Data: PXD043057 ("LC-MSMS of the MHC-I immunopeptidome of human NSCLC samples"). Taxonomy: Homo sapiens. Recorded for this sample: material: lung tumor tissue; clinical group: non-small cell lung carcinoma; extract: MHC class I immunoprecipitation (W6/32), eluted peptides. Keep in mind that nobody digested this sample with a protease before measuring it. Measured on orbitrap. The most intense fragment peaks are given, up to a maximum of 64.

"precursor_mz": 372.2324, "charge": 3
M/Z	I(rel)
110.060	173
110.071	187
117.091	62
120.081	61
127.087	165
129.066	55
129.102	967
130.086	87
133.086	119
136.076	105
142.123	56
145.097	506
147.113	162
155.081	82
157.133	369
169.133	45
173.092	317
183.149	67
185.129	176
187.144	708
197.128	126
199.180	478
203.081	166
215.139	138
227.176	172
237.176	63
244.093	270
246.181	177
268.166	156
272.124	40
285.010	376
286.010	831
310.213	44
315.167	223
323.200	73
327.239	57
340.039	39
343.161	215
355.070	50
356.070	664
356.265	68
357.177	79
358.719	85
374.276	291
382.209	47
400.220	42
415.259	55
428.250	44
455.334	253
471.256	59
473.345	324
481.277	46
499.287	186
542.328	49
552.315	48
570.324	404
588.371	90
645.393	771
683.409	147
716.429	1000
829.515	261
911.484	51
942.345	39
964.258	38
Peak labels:
| m/z | ion |
|---|---|
| 147.113 | y1 +K |
| 246.181 | y2 +V |
| 374.276 | y3 +K |
| 473.345 | y4 +V |
| 237.176 | y4^2 |
| 588.371 | y5 +D |
| 645.393 | y6 +G |
| 323.200 | y6^2 |
| 716.429 | y7 +A |
| 358.719 | y7^2 |
| 829.515 | y8 +L |
| 415.259 | y8^2 |
| 173.092 | b2 +AT |
| 129.102 | y1-H2O |
| 130.086 | y1-NH3 |
| 356.265 | y3-H2O |
| 455.334 | y4-H2O |
| 155.081 | b2-H2O |
| 268.166 | b3-H2O |
| 145.097 | a2 |
| 244.093 | internal AGD |
| 272.124 | internal GDV |
| 327.239 | internal VKV |
| 343.161 | internal AGDV |
| 357.177 | internal LAGD |
| 400.220 | internal GDVK |
What it could be: {"ATILAGDVKVK": "very high"}
PTMs: none
Elemental formula: C50H91N13O15
Error: -0.3 ppm
Bond coverage: 9 of 10
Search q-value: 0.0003
Precursor neutral mass: 1113.675 Da